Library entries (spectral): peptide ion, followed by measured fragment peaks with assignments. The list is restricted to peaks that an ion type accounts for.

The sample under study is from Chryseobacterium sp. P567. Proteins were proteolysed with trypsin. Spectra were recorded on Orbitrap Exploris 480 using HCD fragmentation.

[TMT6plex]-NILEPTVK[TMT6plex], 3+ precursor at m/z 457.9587
```
x:376.276 rel:100 label:y1
x:570.381 rel:84 label:b3
x:699.423 rel:81 label:b4
x:475.344 rel:75 label:y2
x:344.213 rel:64 label:b1
x:576.392 rel:61 label:y3
x:673.444 rel:48 label:y4
x:429.302 rel:38 label:a2
x:230.170 rel:27 label:cleaved tag
x:171.113 rel:25 label:internal PT-CO
x:337.226 rel:21 label:y4++
x:655.434 rel:19 label:y4-H2O
x:671.428 rel:18 label:a4
x:199.108 rel:15 label:internal PT
x:181.097 rel:12 label:internal PT-H2O
x:558.382 rel:8 label:y3-H2O
x:542.388 rel:8 label:a3
x:784.477 rel:5 label:y5-H2O
x:879.515 rel:4 label:b6-H2O
x:316.218 rel:4 label:a1
x:802.484 rel:3 label:y5
x:243.133 rel:2 label:internal LE
x:897.526 rel:2 label:b6
x:359.249 rel:2 label:y1-NH3
x:682.398 rel:1 label:b4-NH3
x:328.221 rel:1 label:y4-H2O++
x:215.140 rel:1 label:internal LE-CO
x:553.354 rel:1 label:b3-NH3
x:869.524 rel:1 label:a6
```
Conf.: 99%

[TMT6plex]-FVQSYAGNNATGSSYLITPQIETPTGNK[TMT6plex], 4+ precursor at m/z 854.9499
```
x:745.440 rel:100 label:y5
x:226.119 rel:50 label:internal PQ
x:136.076 rel:39 label:Y immonium
x:925.497 rel:29 label:b6
x:846.488 rel:28 label:y6
x:691.398 rel:24 label:b4
x:547.340 rel:24 label:y3
x:373.224 rel:23 label:y5++
x:975.529 rel:21 label:y7
x:604.365 rel:20 label:b3
x:1313.726 rel:17 label:y10
x:648.390 rel:16 label:y4
x:230.170 rel:15 label:cleaved tag
x:339.203 rel:15 label:internal PQI
x:982.519 rel:12 label:b7
x:468.245 rel:12 label:internal PQIE
x:1096.562 rel:12 label:b8
x:376.276 rel:12 label:y1
x:476.307 rel:11 label:b2
x:1088.615 rel:11 label:y8
x:569.293 rel:10 label:internal PQIET
x:657.367 rel:10 label:y10++
x:1281.642 rel:9 label:b10
x:171.113 rel:9 label:internal TP-CO
x:490.319 rel:9 label:y2
x:673.388 rel:8 label:b4-H2O
x:1210.604 rel:8 label:b9
x:440.250 rel:7 label:internal ITPQ
x:199.108 rel:7 label:internal TP
x:198.123 rel:7 label:internal PQ-CO
x:836.450 rel:6 label:b5-H2O
x:215.139 rel:6 label:internal IT
x:377.239 rel:6 label:b1
x:423.748 rel:6 label:y6++
x:327.166 rel:6 label:internal TPQ
x:957.520 rel:6 label:y7-H2O
x:1415.776 rel:5 label:y11 isotope
x:357.152 rel:5 label:internal AGNN
x:1414.776 rel:5 label:y11
x:727.430 rel:5 label:y5-H2O
x:251.102 rel:4 label:internal SY
x:277.154 rel:4 label:internal YL
x:1296.712 rel:4 label:y10-H2O isotope
x:223.108 rel:4 label:internal SY-CO
x:364.187 rel:4 label:internal SYL
x:1295.714 rel:3 label:y10-H2O
x:249.160 rel:3 label:internal YL-CO
x:708.390 rel:3 label:y11++ isotope
x:451.219 rel:3 label:internal SSYL
x:1383.691 rel:3 label:b11 isotope
x:328.223 rel:3 label:internal LIT
x:707.891 rel:3 label:y11++
x:186.087 rel:3 label:internal NA
x:1382.689 rel:3 label:b11
x:172.072 rel:3 label:internal GN
x:344.182 rel:3 label:internal IET
```
Conf.: 99%